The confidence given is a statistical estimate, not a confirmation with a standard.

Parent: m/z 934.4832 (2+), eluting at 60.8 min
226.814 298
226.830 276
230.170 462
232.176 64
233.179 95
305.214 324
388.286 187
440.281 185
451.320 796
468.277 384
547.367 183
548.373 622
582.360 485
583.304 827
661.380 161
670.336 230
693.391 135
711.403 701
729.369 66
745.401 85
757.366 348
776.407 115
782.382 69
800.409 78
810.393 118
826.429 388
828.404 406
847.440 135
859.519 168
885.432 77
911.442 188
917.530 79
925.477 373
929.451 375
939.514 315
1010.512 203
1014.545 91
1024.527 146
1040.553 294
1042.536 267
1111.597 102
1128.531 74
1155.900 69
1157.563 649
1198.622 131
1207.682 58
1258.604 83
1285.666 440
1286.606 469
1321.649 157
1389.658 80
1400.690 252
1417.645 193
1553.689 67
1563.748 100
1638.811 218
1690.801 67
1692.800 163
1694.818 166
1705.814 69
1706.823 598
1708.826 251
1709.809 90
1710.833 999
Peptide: [TMTpro]-YDSSATLDEMK[TMTpro]
How sure: high, 99%
Lower-ranked matches: none close
Mods: a TMTpro tag on the N-terminus and a TMTpro tag on K11
Elemental formula: C68[13C]14H132N14[15N]4O28S
Calculated monoisotopic mass: 1866.9530 Da
Precursor mass error: -0.6 ppm
Backbone bonds with an ion: 10 of 10
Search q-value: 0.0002
Matched peaks:
226.814 298 ?
226.830 276 ?
230.170 462 ?
232.176 64 ?
233.179 95 ?
305.214 324 tag ion
388.286 187 ?
440.281 185 a1
451.320 796 y1
468.277 384 b1
547.367 183 ?
548.373 622 ?
582.360 485 y2
583.304 827 b2
661.380 161 ?
670.336 230 b3
693.391 135 y3-H2O
711.403 701 y3
729.369 66 a4
745.401 85 ?
757.366 348 b4
776.407 115 ?
782.382 69 ?
800.409 78 a5
810.393 118 b5-H2O
826.429 388 y4
828.404 406 b5
847.440 135 ?
859.519 168 ?
885.432 77 ?
911.442 188 b6-H2O
917.530 79 ?
925.477 373 prec-H2O^2
929.451 375 b6
939.514 315 y5
1010.512 203 ?
1014.545 91 a7
1024.527 146 b7-H2O
1040.553 294 y6
1042.536 267 b7
1111.597 102 y7
1128.531 74 ?
1155.900 69 ?
1157.563 649 b8
1198.622 131 y8
1207.682 58 ?
1258.604 83 a9
1285.666 440 y9
1286.606 469 b9
1321.649 157 ?
1389.658 80 a10
1400.690 252 y10
1417.645 193 b10
1553.689 67 ?
1563.748 100 ?
1638.811 218 ?
1690.801 67 ?
1692.800 163 ?
1694.818 166 ?
1705.814 69 ?
1706.823 598 ?
1708.826 251 ?
1709.809 90 ?
1710.833 999 ?
Probably mixed in: [TMTpro]-EGGIDAYPVDPK[TMTpro], charge 2, m/z 935.02; its peaks: 548.373 = y2, 661.380 = b4, 776.407 = b5, 859.519 = y5, 1010.512 = b7

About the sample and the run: The protease used was trypsin. Recorded on Orbitrap Fusion Lumos.